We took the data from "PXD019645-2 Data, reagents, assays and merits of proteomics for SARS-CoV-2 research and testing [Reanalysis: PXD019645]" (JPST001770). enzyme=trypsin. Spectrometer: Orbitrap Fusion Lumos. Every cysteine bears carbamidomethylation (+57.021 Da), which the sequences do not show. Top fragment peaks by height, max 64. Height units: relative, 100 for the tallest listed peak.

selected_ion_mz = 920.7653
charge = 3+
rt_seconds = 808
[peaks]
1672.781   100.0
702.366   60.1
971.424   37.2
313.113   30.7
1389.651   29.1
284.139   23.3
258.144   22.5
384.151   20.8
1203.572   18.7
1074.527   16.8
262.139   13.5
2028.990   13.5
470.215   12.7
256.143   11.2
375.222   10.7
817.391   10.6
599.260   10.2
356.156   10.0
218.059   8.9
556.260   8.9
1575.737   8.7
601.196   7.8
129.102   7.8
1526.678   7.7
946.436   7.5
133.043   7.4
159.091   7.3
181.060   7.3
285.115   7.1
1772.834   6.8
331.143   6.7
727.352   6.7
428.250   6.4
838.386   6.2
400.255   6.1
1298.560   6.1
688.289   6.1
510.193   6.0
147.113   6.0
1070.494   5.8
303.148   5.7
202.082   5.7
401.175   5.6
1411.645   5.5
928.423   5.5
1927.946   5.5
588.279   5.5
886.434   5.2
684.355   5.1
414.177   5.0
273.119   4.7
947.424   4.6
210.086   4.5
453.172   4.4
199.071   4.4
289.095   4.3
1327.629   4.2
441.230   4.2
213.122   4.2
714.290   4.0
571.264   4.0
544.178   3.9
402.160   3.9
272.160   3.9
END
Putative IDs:
* ESGGACGITGVVPWWEKEDPTELDK | near certain
Chemical formula: C121H182N30O42S; Theoretical neutral mass: 2759.2749 Da; Mass error: -0.3 ppm; Intensity explained: 82%; Bonds covered: 15 of 24
Peaks accounted for: 129.102: y1-H2O+; 133.043: immonium C(cam); 147.113: y1+; 159.091: immonium W; 199.071: b2-H2O+; 202.082: SGG internal; 218.059: CG internal; 256.143: PW-CO internal; 258.144: EK internal; 262.139: y2+; 272.160: GIT internal; 273.119: SGGA internal; 284.139: PW internal; 289.095: GAC internal; 313.113: b4-H2O+; 331.143: CGI internal; 375.222: y3+; 384.151: b5-H2O+; 402.160: b5+; 470.215: PWW internal; 544.178: b6-H2O+; 556.260: PTELD internal; 588.279: y5-NH3+; 599.260: PWWE internal; 601.196: b7-H2O+; 684.355: y6-H2O+; 702.366: y6+; 714.290: b8-H2O+; 727.352: PWWEK internal; 817.391: y7+; 886.434: y14++; 928.423: y8-H2O+; 946.436: y8+; 971.424: b11-H2O+; 1070.494: b12-H2O+; 1074.527: y9+; 1203.572: y10+; 1389.651: y11+; 1575.737: y12+; 1672.781: y13+; 1927.946: y16+; 2028.990: y17+